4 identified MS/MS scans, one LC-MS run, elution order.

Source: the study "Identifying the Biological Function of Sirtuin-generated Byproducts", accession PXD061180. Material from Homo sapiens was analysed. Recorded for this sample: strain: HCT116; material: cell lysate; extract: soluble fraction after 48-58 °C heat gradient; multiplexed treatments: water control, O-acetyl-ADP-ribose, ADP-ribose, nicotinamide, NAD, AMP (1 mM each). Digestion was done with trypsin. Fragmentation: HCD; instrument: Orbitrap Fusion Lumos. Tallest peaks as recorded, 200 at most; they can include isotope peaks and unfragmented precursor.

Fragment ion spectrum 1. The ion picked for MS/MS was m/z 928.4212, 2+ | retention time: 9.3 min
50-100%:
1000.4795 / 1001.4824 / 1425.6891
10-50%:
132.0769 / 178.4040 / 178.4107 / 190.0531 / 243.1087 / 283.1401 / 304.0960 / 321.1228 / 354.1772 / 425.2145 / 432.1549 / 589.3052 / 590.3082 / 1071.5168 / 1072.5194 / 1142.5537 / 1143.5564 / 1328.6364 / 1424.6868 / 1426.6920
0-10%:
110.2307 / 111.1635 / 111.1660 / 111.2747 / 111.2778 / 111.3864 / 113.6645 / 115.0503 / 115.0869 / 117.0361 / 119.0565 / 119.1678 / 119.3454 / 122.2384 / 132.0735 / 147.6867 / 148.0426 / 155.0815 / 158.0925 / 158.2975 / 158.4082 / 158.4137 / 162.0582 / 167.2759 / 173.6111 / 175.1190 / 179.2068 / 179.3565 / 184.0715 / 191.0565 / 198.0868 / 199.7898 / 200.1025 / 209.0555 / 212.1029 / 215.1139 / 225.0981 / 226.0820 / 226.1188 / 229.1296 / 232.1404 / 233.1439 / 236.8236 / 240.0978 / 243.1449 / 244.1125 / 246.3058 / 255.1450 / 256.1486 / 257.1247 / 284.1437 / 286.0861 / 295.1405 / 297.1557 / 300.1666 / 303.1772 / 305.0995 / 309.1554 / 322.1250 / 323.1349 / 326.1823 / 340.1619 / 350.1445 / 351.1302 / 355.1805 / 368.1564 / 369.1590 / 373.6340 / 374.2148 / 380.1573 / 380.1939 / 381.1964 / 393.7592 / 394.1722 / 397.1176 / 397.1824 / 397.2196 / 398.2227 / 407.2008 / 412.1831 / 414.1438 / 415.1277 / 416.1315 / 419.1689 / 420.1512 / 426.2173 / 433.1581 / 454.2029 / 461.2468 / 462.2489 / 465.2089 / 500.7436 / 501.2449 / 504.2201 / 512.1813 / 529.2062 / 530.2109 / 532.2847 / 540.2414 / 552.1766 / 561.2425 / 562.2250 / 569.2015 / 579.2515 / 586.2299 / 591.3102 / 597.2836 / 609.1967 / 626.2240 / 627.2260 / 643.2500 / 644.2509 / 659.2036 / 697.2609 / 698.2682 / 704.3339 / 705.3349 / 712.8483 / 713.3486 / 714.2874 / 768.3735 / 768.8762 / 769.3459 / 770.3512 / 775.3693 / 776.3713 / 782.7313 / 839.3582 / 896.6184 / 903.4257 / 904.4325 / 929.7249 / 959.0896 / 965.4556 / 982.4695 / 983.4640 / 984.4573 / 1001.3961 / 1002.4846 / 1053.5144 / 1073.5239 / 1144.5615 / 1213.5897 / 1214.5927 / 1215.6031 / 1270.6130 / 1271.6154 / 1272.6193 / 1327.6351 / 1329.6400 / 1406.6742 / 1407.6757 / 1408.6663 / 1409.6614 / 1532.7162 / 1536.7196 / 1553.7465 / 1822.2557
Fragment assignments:
175.1190: y1
232.1404: y2
303.1772: y3
374.2148: y4
461.2468: y5
532.2847: y6
589.3052: y7
704.3339: y8
775.3693: y9
903.4257: y10
1000.4795: y11
500.7436: y11++
1071.5168: y12
1142.5537: y13
1213.5897: y14
1270.6130: y15
1327.6351: y16
1424.6868: y17
712.8483: y17++
190.0531: b1
304.0960: b2
432.1549: b3
529.2062: b4
586.2299: b5
643.2500: b6
714.2874: b7
158.0925: y1-NH3
215.1139: y2-NH3
982.4695: y11-H2O
1053.5144: y12-H2O
1406.6742: y17-H2O
240.0978: b2-CH4SO
286.0861: b2-H2O
368.1564: b3-CH4SO
414.1438: b3-H2O
415.1277: b3-NH3
465.2089: b4-CH4SO
512.1813: b4-NH3
569.2015: b5-NH3
579.2515: b6-CH4SO
626.2240: b6-NH3
697.2609: b7-NH3
162.0582: a1
115.0503: internal GG
155.0815: internal PG
200.1025: internal QA
212.1029: internal PGG
226.1188: internal QP
243.1087: internal NQ
257.1247: internal GGAA
283.1401: internal QPG
297.1557: internal APQ
340.1619: internal NQP
354.1772: internal PGGAA
397.1824: internal NQPG
412.1831: internal PQAD
425.2145: internal PGGAAA
540.2414: internal PQADGA
191.0565: b1 isotope
233.1439: y2 isotope
244.1125: internal NQ isotope
284.1437: internal QPG isotope
305.0995: b2 isotope
355.1805: internal PGGAA isotope
369.1590: b3-CH4SO isotope
416.1315: b3-NH3 isotope
426.2173: internal PGGAAA isotope
433.1581: b3 isotope
462.2489: y5 isotope
590.3082: y7 isotope
591.3102: y7 2nd isotope
627.2260: b6-NH3 isotope
644.2509: b6 isotope
698.2682: b7-NH3 isotope
705.3349: y8 isotope
776.3713: y9 isotope
1001.4824: y11 isotope
1002.4846: y11 2nd isotope
1214.5927: y14 isotope
1215.6031: y14 2nd isotope
Plausible peptides:
1. (ac)-M(ox)NQPGGAAAPQADGASAAGR | high, 99%
Mods: acetylation on the N-terminus and oxidation on M1
Elemental formula: C73H118N26O29S
Error: -0.0 ppm
Backbone bonds with an ion: 19 of 19
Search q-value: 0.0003
Taxon: Homo sapiens
Residues whose order the peaks leave open: none

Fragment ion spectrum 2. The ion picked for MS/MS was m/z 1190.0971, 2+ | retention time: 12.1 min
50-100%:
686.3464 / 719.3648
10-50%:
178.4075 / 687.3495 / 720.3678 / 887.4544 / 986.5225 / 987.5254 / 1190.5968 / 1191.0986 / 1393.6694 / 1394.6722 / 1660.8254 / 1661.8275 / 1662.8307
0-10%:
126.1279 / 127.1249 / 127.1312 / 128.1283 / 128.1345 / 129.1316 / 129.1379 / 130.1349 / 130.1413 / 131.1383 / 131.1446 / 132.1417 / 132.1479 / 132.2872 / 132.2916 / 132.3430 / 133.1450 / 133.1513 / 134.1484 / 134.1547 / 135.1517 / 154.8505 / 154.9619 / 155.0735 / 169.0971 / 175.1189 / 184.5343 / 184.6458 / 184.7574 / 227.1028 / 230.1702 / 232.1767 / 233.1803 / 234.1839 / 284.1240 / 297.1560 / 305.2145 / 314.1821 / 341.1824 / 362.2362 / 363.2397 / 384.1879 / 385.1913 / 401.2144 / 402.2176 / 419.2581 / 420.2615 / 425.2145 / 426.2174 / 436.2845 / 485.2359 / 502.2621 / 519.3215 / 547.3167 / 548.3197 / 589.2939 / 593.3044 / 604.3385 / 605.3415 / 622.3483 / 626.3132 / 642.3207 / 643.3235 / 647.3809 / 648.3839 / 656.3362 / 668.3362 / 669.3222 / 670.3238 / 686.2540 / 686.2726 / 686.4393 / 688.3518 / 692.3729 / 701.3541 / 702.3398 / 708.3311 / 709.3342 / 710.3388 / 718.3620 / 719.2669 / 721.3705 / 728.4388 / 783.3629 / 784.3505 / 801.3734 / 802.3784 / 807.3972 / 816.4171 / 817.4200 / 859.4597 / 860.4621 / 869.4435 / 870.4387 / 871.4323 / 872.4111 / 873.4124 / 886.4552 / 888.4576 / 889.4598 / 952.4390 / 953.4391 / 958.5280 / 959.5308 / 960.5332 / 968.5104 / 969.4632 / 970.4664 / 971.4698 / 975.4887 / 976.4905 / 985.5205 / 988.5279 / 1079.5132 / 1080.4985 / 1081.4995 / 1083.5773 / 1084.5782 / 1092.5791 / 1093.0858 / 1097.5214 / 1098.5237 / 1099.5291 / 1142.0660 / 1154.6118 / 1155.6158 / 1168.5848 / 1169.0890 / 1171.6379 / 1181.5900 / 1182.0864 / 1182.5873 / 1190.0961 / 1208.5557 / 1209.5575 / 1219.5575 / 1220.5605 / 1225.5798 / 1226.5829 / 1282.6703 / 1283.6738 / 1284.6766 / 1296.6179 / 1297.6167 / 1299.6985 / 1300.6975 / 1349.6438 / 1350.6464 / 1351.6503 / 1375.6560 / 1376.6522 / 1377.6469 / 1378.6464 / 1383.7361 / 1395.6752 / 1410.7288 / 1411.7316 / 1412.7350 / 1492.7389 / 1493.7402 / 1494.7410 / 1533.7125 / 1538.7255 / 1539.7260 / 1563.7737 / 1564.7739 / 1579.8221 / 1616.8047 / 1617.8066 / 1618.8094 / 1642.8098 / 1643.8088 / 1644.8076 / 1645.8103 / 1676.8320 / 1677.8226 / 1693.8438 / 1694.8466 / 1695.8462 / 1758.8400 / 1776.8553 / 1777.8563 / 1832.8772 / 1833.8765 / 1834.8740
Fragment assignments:
175.1189: y1
401.2144: y3
502.2621: y4
589.2939: y5
686.3464: y6
801.3734: y7
872.4111: y8
969.4632: y9
1097.5214: y10
1225.5798: y11
1296.6179: y12
1393.6694: y13
1492.7389: y14
1563.7737: y15
1660.8254: y16
1832.8772: y18
362.2362: b1
419.2581: b2
547.3167: b3
604.3385: b4
719.3648: b5
816.4171: b6
887.4544: b7
986.5225: b8
1083.5773: b9
1154.6118: b10
1282.6703: b11
1410.7288: b12
1693.8438: b15
384.1879: y3-NH3
485.2359: y4-NH3
668.3362: y6-H2O
669.3222: y6-NH3
783.3629: y7-H2O
784.3505: y7-NH3
952.4390: y9-NH3
1079.5132: y10-H2O
1080.4985: y10-NH3
1208.5557: y11-NH3
1375.6560: y13-H2O
1376.6522: y13-NH3
1642.8098: y16-H2O
1643.8088: y16-NH3
1758.8400: y17-NH3
701.3541: b5-H2O
702.3398: b5-NH3
869.4435: b7-H2O
968.5104: b8-H2O
1676.8320: b15-NH3
519.3215: a3
859.4597: a7
958.5280: a8
1181.5900: precursor-NH3++
1190.0961: precursor++
169.0971: internal PA
227.1028: internal PE
284.1240: internal DPA
297.1560: internal PAQ
425.2145: internal PAQQ
593.3044: internal PAQQPA
305.2145: intact tag
126.1279: reporter ion
127.1249: reporter ion
127.1312: reporter ion
128.1283: reporter ion
128.1345: reporter ion
129.1316: reporter ion
129.1379: reporter ion
130.1349: reporter ion
130.1413: reporter ion
131.1383: reporter ion
131.1446: reporter ion
132.1417: reporter ion
132.1479: reporter ion
133.1450: reporter ion
133.1513: reporter ion
134.1484: reporter ion
134.1547: reporter ion
135.1517: reporter ion
363.2397: b1 isotope
385.1913: y3-NH3 isotope
402.2176: y3 isotope
420.2615: b2 isotope
426.2174: internal PAQQ isotope
548.3197: b3 isotope
605.3415: b4 isotope
670.3238: y6-NH3 isotope
687.3495: y6 isotope
688.3518: y6 2nd isotope
720.3678: b5 isotope
721.3705: b5 2nd isotope
802.3784: y7 isotope
817.4200: b6 isotope
860.4621: a7 isotope
873.4124: y8 isotope
888.4576: b7 isotope
889.4598: b7 2nd isotope
953.4391: y9-NH3 isotope
959.5308: a8 isotope
960.5332: a8 2nd isotope
970.4664: y9 isotope
971.4698: y9 2nd isotope
987.5254: b8 isotope
988.5279: b8 2nd isotope
1081.4995: y10-NH3 isotope
1084.5782: b9 isotope
1098.5237: y10 isotope
1099.5291: y10 2nd isotope
1155.6158: b10 isotope
1182.0864: precursor-NH3++ isotope
1182.5873: precursor-NH3++ 2nd isotope
1209.5575: y11-NH3 isotope
1226.5829: y11 isotope
1283.6738: b11 isotope
1284.6766: b11 2nd isotope
1297.6167: y12 isotope
1377.6469: y13-NH3 isotope
1378.6464: y13-NH3 2nd isotope
1394.6722: y13 isotope
1395.6752: y13 2nd isotope
1411.7316: b12 isotope
1412.7350: b12 2nd isotope
1564.7739: y15 isotope
1644.8076: y16-NH3 isotope
1645.8103: y16-NH3 2nd isotope
1677.8226: b15-NH3 isotope
Plausible peptides:
1. (tmtpro)-GGQGDPAVPAQQPADPSTPER | high, 99%
Mods: a TMTpro tag on the N-terminus
Elemental formula: C94[13C]7H160N28[15N]2O36
Error: +0.4 ppm
Backbone bonds with an ion: 19 of 20
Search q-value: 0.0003
Taxon: Homo sapiens
Residues whose order the peaks leave open: P19-E20

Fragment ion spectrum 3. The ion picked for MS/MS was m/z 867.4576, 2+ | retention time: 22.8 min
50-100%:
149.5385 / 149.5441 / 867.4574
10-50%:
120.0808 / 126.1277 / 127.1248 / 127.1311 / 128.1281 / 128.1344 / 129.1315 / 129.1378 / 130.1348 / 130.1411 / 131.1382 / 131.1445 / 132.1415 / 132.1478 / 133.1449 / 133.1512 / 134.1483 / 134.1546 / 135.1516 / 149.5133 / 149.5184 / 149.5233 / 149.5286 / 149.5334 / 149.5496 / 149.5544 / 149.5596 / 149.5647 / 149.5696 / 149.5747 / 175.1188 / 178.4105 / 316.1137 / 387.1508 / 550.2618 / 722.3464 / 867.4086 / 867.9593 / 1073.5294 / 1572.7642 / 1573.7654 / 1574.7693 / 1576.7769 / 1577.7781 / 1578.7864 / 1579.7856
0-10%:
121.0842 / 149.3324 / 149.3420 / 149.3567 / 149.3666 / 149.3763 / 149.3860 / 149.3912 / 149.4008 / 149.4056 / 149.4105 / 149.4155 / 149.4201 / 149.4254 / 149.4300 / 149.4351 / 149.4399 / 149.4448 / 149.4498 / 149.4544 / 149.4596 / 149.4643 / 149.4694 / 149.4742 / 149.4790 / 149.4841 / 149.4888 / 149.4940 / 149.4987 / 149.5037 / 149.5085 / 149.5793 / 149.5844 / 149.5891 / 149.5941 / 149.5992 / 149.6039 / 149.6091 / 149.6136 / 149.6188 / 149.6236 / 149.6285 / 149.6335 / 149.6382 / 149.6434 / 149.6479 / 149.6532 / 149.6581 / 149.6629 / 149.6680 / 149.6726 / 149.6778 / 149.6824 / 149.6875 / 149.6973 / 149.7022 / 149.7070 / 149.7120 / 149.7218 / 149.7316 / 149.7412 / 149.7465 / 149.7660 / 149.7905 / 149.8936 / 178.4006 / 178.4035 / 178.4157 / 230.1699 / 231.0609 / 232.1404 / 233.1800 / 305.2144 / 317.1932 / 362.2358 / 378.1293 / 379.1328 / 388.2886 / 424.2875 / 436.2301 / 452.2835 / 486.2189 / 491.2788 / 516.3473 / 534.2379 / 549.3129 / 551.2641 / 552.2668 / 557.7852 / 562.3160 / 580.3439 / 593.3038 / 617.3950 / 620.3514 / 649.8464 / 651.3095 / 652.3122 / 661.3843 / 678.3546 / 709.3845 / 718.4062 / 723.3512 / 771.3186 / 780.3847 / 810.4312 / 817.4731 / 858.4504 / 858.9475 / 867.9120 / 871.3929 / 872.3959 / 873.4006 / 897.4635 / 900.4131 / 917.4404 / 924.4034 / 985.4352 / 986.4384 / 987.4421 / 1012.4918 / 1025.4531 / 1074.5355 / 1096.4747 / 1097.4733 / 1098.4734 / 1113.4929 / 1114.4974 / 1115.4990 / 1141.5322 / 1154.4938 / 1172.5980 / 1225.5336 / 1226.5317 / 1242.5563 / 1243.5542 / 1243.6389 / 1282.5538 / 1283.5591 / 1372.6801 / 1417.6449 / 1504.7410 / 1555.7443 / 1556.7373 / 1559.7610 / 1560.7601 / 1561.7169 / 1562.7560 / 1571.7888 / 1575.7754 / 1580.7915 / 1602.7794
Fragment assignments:
175.1188: y1
232.1404: y2
436.2301: y4
549.3129: y5
620.3514: y6
780.3847: y7
917.4404: y8
1073.5294: y10
1172.5980: y11
1243.6389: y12
1372.6801: y13
362.2358: b1
491.2788: b2
562.3160: b3
661.3843: b4
718.4062: b5
817.4731: b6
557.7852: b8++
593.3038: b9++
649.8464: b10++
678.3546: b11++
900.4131: y8-NH3
858.4504: precursor-H2O++
858.9475: precursor-NH3++
867.4574: precursor++
120.0808: F immonium
305.2144: intact tag
126.1277: reporter ion
127.1248: reporter ion
127.1311: reporter ion
128.1281: reporter ion
128.1344: reporter ion
129.1315: reporter ion
129.1378: reporter ion
130.1348: reporter ion
130.1411: reporter ion
131.1382: reporter ion
131.1445: reporter ion
132.1415: reporter ion
132.1478: reporter ion
133.1449: reporter ion
133.1512: reporter ion
134.1483: reporter ion
134.1546: reporter ion
135.1516: reporter ion
121.0842: F immonium isotope
867.9593: precursor++ isotope
1074.5355: y10 isotope
Plausible peptides:
1. (tmtpro)-GEAVGVHC(cam)ALGFGR | fairly high, 90%
Mods: a TMTpro tag on the N-terminus and carbamidomethylation on C8
Elemental formula: C69[13C]7H121N21[15N]2O21S
Error: +0.2 ppm
Backbone bonds with an ion: 13 of 13
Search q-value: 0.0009
Taxon: Homo sapiens
Residues whose order the peaks leave open: none
Likely also present: (tmtpro)-FQETSDEFEAAR, 2+, precursor 867.42. Ions: y3 317.1932, b2 580.3439, b3 709.3845, y6 722.3464, b4 810.4312, b5 897.4635, y8 924.4034, b6 1012.4918, y9 1025.4531, b7 1141.5322, y10 1154.4938, y11 1282.5538, b9 1417.6449

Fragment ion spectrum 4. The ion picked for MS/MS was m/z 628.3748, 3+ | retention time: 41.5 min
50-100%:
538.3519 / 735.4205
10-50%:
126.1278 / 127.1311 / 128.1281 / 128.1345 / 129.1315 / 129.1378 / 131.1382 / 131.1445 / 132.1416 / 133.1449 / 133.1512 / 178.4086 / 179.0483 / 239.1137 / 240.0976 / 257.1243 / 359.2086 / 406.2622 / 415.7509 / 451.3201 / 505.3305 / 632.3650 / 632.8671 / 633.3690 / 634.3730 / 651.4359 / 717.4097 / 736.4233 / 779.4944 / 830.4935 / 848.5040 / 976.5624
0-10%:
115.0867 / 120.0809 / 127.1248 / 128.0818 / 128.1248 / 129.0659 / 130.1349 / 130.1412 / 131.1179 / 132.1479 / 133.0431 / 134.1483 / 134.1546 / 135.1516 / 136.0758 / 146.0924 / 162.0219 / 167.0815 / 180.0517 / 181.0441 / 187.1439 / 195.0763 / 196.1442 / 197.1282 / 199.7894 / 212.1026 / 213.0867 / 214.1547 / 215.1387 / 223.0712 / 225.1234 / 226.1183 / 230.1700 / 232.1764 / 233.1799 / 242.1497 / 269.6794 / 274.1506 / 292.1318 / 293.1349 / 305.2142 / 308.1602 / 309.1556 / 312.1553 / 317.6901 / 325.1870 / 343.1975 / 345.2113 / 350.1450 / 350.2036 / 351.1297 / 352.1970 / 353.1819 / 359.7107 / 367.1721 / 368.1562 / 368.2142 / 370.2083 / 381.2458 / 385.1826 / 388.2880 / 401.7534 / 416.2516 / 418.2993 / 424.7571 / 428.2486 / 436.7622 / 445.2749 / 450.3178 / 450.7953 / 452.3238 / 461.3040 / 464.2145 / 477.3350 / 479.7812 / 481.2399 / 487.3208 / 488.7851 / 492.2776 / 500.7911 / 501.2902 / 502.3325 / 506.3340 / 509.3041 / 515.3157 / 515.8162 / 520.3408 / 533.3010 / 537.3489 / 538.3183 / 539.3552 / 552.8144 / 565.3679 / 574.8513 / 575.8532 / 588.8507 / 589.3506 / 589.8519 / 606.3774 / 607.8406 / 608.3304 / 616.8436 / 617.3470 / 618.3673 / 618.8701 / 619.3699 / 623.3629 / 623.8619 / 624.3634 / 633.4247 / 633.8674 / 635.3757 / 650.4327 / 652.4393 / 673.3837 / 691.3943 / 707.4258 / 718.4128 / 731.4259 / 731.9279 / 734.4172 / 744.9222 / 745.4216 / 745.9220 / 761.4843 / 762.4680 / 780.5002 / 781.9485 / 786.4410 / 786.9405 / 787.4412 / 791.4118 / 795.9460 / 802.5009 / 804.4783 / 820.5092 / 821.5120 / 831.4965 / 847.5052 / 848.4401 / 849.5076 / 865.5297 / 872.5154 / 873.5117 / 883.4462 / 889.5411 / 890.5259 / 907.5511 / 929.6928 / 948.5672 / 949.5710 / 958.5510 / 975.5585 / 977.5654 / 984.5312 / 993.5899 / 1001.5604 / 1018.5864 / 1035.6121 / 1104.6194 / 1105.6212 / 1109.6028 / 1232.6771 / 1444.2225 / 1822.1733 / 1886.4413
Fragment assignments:
451.3201: y1
538.3519: y2
269.6794: y2++
651.4359: y3
779.4944: y4
907.5511: y5
1035.6121: y6
574.8513: y7++
406.2622: b1
505.3305: b2
634.3730: b3
735.4205: b4
848.5040: b5
976.5624: b6
1104.6194: b7
1232.6771: b8
520.3408: y2-H2O
633.4247: y3-H2O
761.4843: y4-H2O
762.4680: y4-NH3
381.2458: y4-H2O++
889.5411: y5-H2O
890.5259: y5-NH3
445.2749: y5-H2O++
1018.5864: y6-NH3
509.3041: y6-H2O++
487.3208: b2-H2O
717.4097: b4-H2O
830.4935: b5-H2O
958.5510: b6-H2O
477.3350: a2
606.3774: a3
707.4258: a4
820.5092: a5
948.5672: a6
187.1439: internal TL-CO
197.1282: internal TL-H2O
214.1547: internal LQ-CO
215.1387: internal TL
242.1497: internal LQ
257.1243: internal QQ
325.1870: internal TLQ-H2O
343.1975: internal TLQ
370.2083: internal LQQ
385.1826: internal QQQ
305.2142: intact tag
126.1278: reporter ion
127.1248: reporter ion
127.1311: reporter ion
128.1248: reporter ion
128.1281: reporter ion
128.1345: reporter ion
129.1315: reporter ion
129.1378: reporter ion
130.1349: reporter ion
130.1412: reporter ion
131.1382: reporter ion
131.1445: reporter ion
132.1416: reporter ion
132.1479: reporter ion
133.1449: reporter ion
133.1512: reporter ion
134.1483: reporter ion
134.1546: reporter ion
135.1516: reporter ion
452.3238: y1 isotope
506.3340: b2 isotope
539.3552: y2 isotope
635.3757: b3 isotope
652.4393: y3 isotope
718.4128: b4-H2O isotope
736.4233: b4 isotope
780.5002: y4 isotope
821.5120: a5 isotope
831.4965: b5-H2O isotope
849.5076: b5 isotope
949.5710: a6 isotope
977.5654: b6 isotope
1105.6212: b7 isotope
Plausible peptides:
1. (tmtpro)-TVETLQQQLSK(tmtpro) | high, 99%
Mods: a TMTpro tag on the N-terminus and a TMTpro tag on K11
Elemental formula: C70[13C]14H145N17[15N]4O26
Error: +0.3 ppm
Backbone bonds with an ion: 10 of 10
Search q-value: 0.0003
Taxon: Homo sapiens
Residues whose order the peaks leave open: none